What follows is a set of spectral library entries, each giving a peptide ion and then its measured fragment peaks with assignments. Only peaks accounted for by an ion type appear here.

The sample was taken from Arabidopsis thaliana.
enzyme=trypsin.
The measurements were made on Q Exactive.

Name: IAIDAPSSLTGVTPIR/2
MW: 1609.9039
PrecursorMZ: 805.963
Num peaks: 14
300.158 9 int(AID)
371.195 10 int(AIDA)
564.330 6 y11(2+)
599.847 2 y12(2+)
642.401 5 y6
743.448 8 y7
856.531 4 y8
943.562 4 y9
1030.596 8 y10
1109.629 3 y11-H2O
1127.649 100 y11
1198.688 20 y12
1313.716 34 y13
1426.798 7 y14
Match confidence: secure